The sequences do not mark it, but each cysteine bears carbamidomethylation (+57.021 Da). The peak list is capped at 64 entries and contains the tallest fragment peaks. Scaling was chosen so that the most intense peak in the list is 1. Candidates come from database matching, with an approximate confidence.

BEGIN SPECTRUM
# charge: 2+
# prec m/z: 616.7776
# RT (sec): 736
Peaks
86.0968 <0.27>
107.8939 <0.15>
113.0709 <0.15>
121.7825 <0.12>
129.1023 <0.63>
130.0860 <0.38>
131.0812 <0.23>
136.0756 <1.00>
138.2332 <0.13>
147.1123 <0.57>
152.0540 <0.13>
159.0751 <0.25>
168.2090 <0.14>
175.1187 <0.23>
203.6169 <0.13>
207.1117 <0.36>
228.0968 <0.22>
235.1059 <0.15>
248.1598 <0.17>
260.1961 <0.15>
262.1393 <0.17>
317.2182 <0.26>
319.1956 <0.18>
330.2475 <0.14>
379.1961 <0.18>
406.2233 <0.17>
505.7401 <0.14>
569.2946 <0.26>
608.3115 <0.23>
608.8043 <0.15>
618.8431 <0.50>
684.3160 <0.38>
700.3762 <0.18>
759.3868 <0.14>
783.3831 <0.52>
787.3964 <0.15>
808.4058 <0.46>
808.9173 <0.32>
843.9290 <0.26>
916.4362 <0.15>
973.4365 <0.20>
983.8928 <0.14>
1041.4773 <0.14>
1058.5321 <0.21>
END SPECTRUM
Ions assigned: 129.1023: y1-H2O, 130.0860: y1-NH3, 131.0812: a2, 136.0756: immonium Y, 147.1123: y1, 159.0751: b2, 228.0968: b3-H2O, 248.1598: y2, 319.1956: y3, 406.2233: y4, 569.2946: y5, 684.3160: y6, 783.3831: y7
Peptide matches:
1. GTSGM[Oxidation]VDYSATK (near certain, 99%)
Modifications: oxidation on M5
Monoisotopic mass: 1231.5391 Da
Precursor mass error: +1.3 ppm
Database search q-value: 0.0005
From protein: Oxidoreductase (ASPBRDRAFT_176417, A0A1L9UMG6)
Protein's organism: Aspergillus brasiliensis
Measured neutral mass: 1231.541 Da
Stretches of unproven order: G1-T2, S3-M5

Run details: Sample origin: Aspergillus brasiliensis CBS 101740. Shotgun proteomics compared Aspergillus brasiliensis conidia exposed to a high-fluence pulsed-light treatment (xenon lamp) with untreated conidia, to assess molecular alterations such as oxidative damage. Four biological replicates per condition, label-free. Sample conditions: strain: CBS 101740; material: conidia; treatment: pulsed light; dose: 1.24 J/cm2. Digestion: trypsin. Instrument of acquisition: Q Exactive HF.